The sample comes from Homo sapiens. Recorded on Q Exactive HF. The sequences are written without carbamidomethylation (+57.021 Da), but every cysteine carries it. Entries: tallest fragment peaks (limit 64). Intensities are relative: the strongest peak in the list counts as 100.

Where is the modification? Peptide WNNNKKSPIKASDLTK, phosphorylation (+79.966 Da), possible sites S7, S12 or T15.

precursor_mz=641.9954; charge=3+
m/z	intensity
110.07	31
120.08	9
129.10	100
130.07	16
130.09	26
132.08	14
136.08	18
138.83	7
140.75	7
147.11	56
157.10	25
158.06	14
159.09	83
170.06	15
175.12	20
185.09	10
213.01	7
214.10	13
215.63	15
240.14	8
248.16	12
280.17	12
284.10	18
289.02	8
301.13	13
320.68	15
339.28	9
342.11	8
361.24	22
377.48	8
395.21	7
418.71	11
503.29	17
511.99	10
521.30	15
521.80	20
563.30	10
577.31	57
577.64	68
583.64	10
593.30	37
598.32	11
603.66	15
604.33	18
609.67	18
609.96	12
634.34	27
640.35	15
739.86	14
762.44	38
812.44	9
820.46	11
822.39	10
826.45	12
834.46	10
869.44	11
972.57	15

The modification resides on S7; written in full, WNNNKKS(ph)PIKASDLTK. On the basis of y5 at 563.30, y7 at 762.44 and y9 at 972.57, the site that fits is S7, not S12. Ion evidence (y3 at 361.24, y7 at 762.44 and y9 at 972.57) fits S7, not T15.

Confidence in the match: 0.99
Matched peaks:
- y1-H2O, 129.10
- y1-NH3, 130.09
- y1, 147.11
- W immonium, 159.09
- y2, 248.16
- b2-NH3, 284.10
- b2, 301.13
- y3, 361.24
- y10-H3PO4²⁺, 521.30
- y5, 563.30
- y6, 634.34
- y7, 762.44
- y15-H3PO4²⁺, 820.46
- y15²⁺, 869.44
- y9, 972.57